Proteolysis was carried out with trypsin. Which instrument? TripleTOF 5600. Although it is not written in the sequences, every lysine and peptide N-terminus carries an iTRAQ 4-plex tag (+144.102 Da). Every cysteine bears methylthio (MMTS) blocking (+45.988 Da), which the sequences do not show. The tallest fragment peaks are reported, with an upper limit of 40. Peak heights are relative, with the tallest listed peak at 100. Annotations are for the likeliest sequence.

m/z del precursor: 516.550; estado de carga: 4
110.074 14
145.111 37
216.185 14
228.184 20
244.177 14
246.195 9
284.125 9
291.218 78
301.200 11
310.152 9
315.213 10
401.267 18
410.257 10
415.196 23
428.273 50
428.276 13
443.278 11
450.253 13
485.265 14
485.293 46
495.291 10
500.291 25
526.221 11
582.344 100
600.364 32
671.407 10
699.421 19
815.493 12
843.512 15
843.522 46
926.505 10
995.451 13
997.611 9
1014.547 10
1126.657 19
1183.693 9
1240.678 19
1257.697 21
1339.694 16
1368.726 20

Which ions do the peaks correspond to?
291.218 [y(1)]; 428.273 [y(2)]; 485.293 [y(3)]; 582.344 [y(4)]; 244.177 [b(1)]; 315.213 [b(2)]; 443.278 [b(3)]; 500.291 [b(4)]; 843.522 [b(6)]; 997.611 [b(8)]; 1126.657 [b(9)]; 1240.678 [b(11)]; 1368.726 [b(12)]; 216.185 [a(1)]; 284.125 [internal-PGE]; 526.221 [internal-PGEGGQ]; 110.074 [Imm-H]

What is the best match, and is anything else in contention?
VAQGAKPGEGGQLPGHK
Estimated probability: 99%

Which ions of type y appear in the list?
y1, y2, y3 and y4.